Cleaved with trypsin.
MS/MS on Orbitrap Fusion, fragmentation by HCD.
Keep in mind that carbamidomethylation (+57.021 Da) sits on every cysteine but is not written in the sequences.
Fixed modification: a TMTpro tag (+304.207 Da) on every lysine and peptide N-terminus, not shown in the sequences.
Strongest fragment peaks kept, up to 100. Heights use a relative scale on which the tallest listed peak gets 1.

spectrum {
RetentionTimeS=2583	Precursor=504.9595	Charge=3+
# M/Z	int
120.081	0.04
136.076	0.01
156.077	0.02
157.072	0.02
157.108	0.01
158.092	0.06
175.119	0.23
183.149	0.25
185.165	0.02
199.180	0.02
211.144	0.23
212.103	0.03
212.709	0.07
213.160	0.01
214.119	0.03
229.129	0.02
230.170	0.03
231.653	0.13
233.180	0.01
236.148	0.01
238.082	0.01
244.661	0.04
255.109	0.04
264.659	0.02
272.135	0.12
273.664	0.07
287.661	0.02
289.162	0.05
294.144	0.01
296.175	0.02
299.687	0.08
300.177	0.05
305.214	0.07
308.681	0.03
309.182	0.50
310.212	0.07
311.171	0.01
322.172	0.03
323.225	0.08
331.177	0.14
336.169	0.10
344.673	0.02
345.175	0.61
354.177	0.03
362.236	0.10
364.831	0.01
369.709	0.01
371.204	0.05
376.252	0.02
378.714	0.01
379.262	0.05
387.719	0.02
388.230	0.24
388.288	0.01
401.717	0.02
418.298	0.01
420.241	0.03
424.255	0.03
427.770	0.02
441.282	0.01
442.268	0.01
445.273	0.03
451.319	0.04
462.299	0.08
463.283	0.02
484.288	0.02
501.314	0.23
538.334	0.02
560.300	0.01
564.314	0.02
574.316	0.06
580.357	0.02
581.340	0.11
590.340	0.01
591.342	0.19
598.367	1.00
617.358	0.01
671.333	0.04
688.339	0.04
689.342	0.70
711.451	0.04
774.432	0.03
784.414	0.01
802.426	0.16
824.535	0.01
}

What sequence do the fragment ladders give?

With m/z 504.9595 and charge 3+, the precursor has a neutral mass of 1511.857 Da.

We read the y series from the C-terminus, starting from water plus a proton (19.018):
y1 451.319: +432.301 = K(+304.21)
y2 598.367: +147.048 = M(+15.99)
y3 711.451: +113.084 = L/I
y4 824.535: +113.084 = L/I
The last y ion falls 688.33 short of MH+, which corresponds to an open gap

For the b series, read from the N-terminus and start from a proton (1.007):
b1 420.241: +419.234 = D with the terminal +304.21
b? 689.342: +269.101 = an open gap
b? 802.426: +113.084 = L/I
Whole peptide (MH+, less water) minus the last b ion: 692.43 = an open gap

These singly charged ions give only part of the sequence: D<269.101>LLM[Oxidation]K. L = Leu or Ile.

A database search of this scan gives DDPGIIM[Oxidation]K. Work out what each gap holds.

269.101 = DPG (calculated 269.101)
Calculated mass 1511.851 Da; observed 1511.857 Da.

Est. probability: 0.95
Fragment matches: 299.687 (y2 2+) | 420.241 (b1) | 441.282 (y5 2+) | 451.319 (y1) | 580.357 (y2-H2O) | 581.340 (y2-NH3) | 598.367 (y2) | 671.333 (b4-H2O) | 689.342 (b4) | 711.451 (y3) | 784.414 (b5-H2O) | 802.426 (b5) | 824.535 (y4)